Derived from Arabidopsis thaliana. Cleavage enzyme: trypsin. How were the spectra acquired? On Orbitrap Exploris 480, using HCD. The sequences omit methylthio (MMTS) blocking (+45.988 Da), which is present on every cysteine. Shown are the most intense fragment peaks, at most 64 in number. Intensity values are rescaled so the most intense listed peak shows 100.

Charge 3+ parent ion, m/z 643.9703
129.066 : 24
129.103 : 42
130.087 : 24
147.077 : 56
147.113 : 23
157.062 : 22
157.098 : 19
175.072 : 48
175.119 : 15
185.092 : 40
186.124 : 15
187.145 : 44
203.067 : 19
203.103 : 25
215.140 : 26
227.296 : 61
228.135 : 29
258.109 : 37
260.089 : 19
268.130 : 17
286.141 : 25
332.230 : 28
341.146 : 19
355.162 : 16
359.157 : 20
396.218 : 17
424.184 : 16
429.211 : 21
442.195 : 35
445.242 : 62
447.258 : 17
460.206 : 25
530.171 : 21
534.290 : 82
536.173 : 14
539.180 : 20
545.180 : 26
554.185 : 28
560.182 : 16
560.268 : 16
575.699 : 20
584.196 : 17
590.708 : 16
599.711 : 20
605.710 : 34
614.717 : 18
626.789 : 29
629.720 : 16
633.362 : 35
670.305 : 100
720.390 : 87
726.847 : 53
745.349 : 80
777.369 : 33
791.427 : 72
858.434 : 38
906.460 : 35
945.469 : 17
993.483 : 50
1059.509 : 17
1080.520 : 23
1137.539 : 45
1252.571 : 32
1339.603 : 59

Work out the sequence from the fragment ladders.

The neutral mass is 1928.889 Da for the 3+ precursor at m/z 643.9703.

Start at 19.018 (water plus a proton) and follow the y series from the C-terminus:
y1 147.113: +128.095 = K
y3 332.230: +185.117 = a gap that may be G + K (this step gives no order)
y4 447.258: +115.028 = D
y5 534.290: +87.032 = S
y6 633.362: +99.072 = V
y7 720.390: +87.028 = S
y8 791.427: +71.037 = A
y9 906.460: +115.033 = D
y10 993.483: +87.023 = S
y11 1080.520: +87.037 = S
y12 1137.539: +57.019 = G
y13 1252.571: +115.032 = D
y14 1339.603: +87.032 = S
MH+ exceeds the last y ion by 590.29, corresponding to an unresolved gap

Combined: (590.29 Da)SDGSSDASVSD(185.117 Da)K. These steps give only the mass of each gap.

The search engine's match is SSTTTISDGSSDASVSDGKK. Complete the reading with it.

SSTTTI accounts for the 590.29 gap (calc. 590.291).
GK accounts for the 185.117 gap (calc. 185.116).
The whole peptide comes to 1928.881 Da, against 1928.889 measured.

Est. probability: 99%
Ion assignments: y14^2 670.31 | y7 720.39 | y5 534.29 | y8 791.43 | y14 1339.60 | a2 147.08 | y15^2 726.85 | y10 993.48 | b2 175.07 | y12 1137.54 | int TI-28 187.15 | y1-18 129.10 | int TT-18 185.09 | b3-18 258.11 | y6 633.36 | y9 906.46 | y16^2 777.37 | y13 1252.57 | y13^2 626.79 | y3 332.23 | int TI 215.14 | int TT 203.10 | b5-18 460.21 | y1-17 130.09 | y1 147.11 | y11 1080.52 | b2-18 157.06 | b4-18 359.16 | int SD 203.07 | int SDG 260.09 | y8^2 396.22 | y4 447.26 | y12-18^2 560.27 | int GK 186.12